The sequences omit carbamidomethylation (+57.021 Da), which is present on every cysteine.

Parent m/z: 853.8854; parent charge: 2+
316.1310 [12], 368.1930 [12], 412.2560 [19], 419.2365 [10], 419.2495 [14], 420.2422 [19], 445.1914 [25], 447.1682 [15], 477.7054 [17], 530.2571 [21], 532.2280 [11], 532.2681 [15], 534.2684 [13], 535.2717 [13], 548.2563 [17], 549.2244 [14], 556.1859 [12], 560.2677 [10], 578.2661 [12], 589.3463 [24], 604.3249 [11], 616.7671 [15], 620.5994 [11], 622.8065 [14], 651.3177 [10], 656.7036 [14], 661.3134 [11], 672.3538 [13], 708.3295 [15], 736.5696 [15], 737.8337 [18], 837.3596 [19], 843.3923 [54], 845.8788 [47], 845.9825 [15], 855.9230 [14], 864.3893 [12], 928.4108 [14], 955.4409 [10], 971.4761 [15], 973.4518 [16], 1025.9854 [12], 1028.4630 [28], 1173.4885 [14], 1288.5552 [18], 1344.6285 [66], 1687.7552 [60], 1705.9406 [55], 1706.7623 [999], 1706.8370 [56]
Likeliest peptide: MTMTTLGQHGDDMLR
Posterior probability: 90%
Formula: C68H115N21O24S3; Monoisotopic mass: 1705.7586 Da; Error: -1.4 ppm; Share of listed intensity explained: 61%; Bond coverage: 5 of 14; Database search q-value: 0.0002; Protein match: D-xylose 1-dehydrogenase (CCNA_01345, A0A0H3C943); Taxon: Caulobacter vibrioides; Order not shown by the fragments: M1-T2, M3-L6, G7-Q8, H9-D11, M13-R15
Fragment annotation:
* 419.2495 = y3
* 534.2684 = y4
* 843.3923 = y7
* 1028.4630 = y9
* 737.8337 = y13^2
* 864.3893 = b8
* 1173.4885 = b11
* 1288.5552 = b12
* 477.7054 = y8-NH3^2
* 447.1682 = b4-H2O
* 661.3134 = b6-H2O
* 1706.7623 = precursor

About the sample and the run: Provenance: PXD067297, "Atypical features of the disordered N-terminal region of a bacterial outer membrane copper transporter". Source organism: Caulobacter vibrioides NA1000. Recorded for this sample: strain: NA1000; medium: PYE. Protease: trypsin. Data acquired on timsTOF Pro.